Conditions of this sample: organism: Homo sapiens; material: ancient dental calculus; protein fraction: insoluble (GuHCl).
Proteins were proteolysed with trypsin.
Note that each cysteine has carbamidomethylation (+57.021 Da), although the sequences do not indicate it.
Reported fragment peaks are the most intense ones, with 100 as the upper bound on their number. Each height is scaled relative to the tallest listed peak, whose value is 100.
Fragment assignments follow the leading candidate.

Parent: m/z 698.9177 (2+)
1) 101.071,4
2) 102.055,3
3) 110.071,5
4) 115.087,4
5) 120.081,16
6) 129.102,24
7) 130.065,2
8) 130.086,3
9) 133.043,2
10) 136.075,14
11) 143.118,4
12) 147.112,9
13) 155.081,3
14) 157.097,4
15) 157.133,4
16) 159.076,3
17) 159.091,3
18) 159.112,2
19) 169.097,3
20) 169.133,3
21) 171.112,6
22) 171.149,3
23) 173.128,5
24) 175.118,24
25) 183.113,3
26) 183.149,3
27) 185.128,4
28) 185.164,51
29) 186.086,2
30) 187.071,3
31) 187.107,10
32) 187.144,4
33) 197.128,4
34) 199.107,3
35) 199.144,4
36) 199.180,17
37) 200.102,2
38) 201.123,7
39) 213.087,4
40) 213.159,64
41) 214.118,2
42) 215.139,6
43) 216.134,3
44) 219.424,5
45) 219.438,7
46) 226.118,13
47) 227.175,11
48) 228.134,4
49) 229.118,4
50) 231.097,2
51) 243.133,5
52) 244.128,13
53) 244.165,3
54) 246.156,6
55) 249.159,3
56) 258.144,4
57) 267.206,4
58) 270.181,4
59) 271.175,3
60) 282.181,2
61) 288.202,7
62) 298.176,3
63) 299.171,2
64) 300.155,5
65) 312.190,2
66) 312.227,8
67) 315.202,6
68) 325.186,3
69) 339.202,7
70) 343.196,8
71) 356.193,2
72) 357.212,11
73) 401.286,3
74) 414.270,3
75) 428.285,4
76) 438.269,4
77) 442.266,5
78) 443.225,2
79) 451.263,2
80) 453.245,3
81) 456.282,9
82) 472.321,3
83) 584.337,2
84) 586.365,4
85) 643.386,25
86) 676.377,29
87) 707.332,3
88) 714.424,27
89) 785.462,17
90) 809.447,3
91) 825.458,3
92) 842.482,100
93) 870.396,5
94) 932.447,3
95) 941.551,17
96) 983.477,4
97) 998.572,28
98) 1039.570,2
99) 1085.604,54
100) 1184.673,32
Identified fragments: y1 = 175.118, y2 = 288.202, y3 = 401.286, y4 = 472.321, y5 = 586.365, y6 = 643.386, y7 = 714.424, y8 = 785.462, y9 = 842.482, y10 = 941.551, y11 = 998.572, y12 = 1085.604, y13 = 1184.673, b2 = 213.159, b3 = 312.227, b5 = 456.282, y2-NH3 = 271.175, y9-NH3 = 825.458, b5-H2O = 438.269, a2 = 185.164, a5 = 428.285, int GV-CO = 129.102, int GV = 157.097, int AI-CO = 157.133, int VS-CO = 159.112, int VS-H2O = 169.097, int VV-CO = 171.149, int AI = 185.128, int NA = 186.086, int VS = 187.107, int VV = 199.144, int II-CO = 199.180, int GAA = 200.102, int GVG = 214.118, int VSG-H2O = 226.118, int II = 227.175, int VGA = 228.134, int VSG = 244.128, int NAI = 299.171, int VVSG = 343.196, int GNAI = 356.193
Rank 1: IVVSGVGAAGNAIIR
Conf.: very high
Molecular formula: C61H109N19O18
Precursor mass error: +0.8 ppm
Intensity explained: 69%
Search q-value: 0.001
Order not fixed by the main ion series: I1-V2